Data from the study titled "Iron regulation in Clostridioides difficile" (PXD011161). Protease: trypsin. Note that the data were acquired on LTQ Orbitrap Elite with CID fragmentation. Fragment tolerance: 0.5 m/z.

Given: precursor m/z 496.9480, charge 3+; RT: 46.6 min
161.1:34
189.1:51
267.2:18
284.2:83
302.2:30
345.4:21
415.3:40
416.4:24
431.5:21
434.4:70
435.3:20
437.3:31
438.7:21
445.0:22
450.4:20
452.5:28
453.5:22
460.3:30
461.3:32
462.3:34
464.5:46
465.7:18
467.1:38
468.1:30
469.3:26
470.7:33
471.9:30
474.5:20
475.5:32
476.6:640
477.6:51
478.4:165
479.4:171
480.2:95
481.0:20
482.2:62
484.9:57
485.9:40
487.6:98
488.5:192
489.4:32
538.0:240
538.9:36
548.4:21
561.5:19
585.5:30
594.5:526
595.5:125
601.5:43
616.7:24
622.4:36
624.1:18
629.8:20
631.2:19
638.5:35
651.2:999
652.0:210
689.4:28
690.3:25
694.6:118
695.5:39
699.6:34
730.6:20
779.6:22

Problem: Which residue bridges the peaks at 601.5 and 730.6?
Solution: The difference is 129.1, which corresponds to glutamate (E), residue mass 129.0.

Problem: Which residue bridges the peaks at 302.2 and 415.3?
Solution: Gap of 113.1 observed, consistent with residue mass 113.1 for leucine or isoleucine (L/I).

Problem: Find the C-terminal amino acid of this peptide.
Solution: Lysine, i.e. K.

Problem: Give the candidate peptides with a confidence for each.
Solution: TSLLSKEELNNIK - 99%

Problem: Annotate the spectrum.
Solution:
| m/z | ion |
|---|---|
| 161.1 | a2 |
| 189.1 | b2 |
| 284.2 | b3-H2O |
| 302.2 | b3 |
| 415.3 | b4 |
| 488.5 | y4 |
| 489.4 | y4 13C |
| 538.0 | y9++ |
| 594.5 | y10++ |
| 601.5 | y5 |
| 651.2 | y11++ |
| 694.6 | y12++ |
| 730.6 | y6 |

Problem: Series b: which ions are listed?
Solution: b2, b3 and b4.

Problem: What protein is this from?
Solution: 2-hydroxyacyl-CoA dehydratase (KRQ00_001266, A0A9P4D8V0), residues 586 to 598 (shared; other genes: 4).